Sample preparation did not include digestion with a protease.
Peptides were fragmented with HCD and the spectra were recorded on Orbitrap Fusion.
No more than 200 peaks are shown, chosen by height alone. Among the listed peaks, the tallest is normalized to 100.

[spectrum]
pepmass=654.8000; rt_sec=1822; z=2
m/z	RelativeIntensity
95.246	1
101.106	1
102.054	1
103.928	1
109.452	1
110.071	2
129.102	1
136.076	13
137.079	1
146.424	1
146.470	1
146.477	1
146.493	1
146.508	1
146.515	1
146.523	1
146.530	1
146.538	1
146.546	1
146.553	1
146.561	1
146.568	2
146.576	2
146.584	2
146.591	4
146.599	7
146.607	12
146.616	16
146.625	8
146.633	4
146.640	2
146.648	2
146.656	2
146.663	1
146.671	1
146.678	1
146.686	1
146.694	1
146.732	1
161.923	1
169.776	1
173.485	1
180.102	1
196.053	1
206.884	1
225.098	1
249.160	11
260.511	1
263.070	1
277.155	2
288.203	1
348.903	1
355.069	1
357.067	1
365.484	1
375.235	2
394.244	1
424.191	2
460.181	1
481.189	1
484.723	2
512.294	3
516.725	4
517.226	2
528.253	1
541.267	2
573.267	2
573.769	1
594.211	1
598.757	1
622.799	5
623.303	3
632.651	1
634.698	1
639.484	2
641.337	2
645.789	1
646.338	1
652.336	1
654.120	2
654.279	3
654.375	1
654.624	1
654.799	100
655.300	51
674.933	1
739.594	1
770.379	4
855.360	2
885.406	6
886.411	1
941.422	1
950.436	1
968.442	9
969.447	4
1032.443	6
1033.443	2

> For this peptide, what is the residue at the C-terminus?
That is leucine or isoleucine (L/I).

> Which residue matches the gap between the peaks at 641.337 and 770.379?
The residue mass of glutamate (E) is 129.043, which matches the gap of 129.042.

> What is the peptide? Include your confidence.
{"YIM[+15.9949]DEEHSRL": "99%"}

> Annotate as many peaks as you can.
288.203,y2
375.235,y3
512.294,y4
641.337,y5
770.379,y6
885.406,y7
1032.443,y8
516.725,y8^2+
573.267,y9^2+
277.155,b2
424.191,b3
968.442,y8-CH4SO
484.723,y8-CH4SO^2+
541.267,y9-CH4SO^2+
249.160,a2
622.799,precursor-CH4SO^2+
645.789,precursor-H2O^2+
654.799,precursor^2+
102.054,E immonium
110.071,H immonium
136.076,Y immonium
137.079,Y immonium isotope
517.226,y8^2+ isotope
573.769,y9^2+ isotope
623.303,precursor-CH4SO^2+ isotope
655.300,precursor^2+ isotope
886.411,y7 isotope
969.447,y8-CH4SO isotope
1033.443,y8 isotope

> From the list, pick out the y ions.
y2, y3, y4, y5, y6, y7, y8 and y9.

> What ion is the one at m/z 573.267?
m/z 573.267 is identified as y9^2+, representing the last 9 residues (IMDEEHSRL), charge 2+.

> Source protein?
Steroid hormone receptor ERR2 (ESRRB, O95718), residues 305 to 314.